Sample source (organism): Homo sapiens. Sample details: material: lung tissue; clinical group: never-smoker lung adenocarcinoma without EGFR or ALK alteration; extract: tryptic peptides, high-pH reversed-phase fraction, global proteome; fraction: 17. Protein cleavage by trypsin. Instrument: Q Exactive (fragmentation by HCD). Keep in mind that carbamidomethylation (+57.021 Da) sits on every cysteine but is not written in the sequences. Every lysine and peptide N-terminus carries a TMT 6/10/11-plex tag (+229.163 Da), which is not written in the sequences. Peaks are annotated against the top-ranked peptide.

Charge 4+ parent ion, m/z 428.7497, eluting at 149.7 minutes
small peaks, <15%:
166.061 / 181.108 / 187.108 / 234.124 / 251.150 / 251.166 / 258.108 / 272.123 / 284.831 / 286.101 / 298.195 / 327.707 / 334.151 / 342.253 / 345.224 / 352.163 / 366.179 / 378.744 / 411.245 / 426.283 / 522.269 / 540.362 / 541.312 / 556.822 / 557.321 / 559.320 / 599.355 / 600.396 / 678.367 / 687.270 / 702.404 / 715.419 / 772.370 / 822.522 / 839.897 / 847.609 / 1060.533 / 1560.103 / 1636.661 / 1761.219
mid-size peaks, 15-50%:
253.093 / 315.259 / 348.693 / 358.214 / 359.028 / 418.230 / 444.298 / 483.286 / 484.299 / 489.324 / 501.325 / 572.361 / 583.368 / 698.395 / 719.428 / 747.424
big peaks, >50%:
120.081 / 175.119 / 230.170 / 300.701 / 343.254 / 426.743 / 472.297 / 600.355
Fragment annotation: 120.081 (imm. F); 175.119 (y1); 230.170 (intact tag); 251.150 (internal-IH); 251.166 (y4²⁺); 253.093 (internal-HD); 258.108 (internal-EQ); 272.123 (internal-DVG); 284.831 (y7³⁺); 300.701 (y5²⁺); 315.259 (a1); 343.254 (b1); 352.163 (internal-HDV); 358.214 (y6²⁺); 366.179 (internal-IHD); 418.230 (y7-NH3²⁺); 426.283 (internal-VGLR); 426.743 (y7²⁺); 472.297 (b2); 483.286 (y8²⁺); 484.299 (y4-NH3); 501.325 (y4); 556.822 (y9²⁺); 557.321 (y9²⁺ 13C); 572.361 (a3); 583.368 (y5-NH3); 600.355 (b3); 600.396 (y5); 698.395 (y6-NH3); 715.419 (y6); 719.428 (a4); 747.424 (b4)
Top hit: IEQFIHDVGLRR
Reliability: confident
Mods: only the fixed ones
Formula: C74[13C]4H127N22[15N]O20
Precursor error: -2.1 ppm
Bond coverage: 9 of 11
From protein: Membrane-associated phosphatidylinositol transfer protein 1 (PITPNM1, O00562)
Taxon: Homo sapiens
Observed mass: 1710.970 Da
Order not shown by the fragments: G9-R11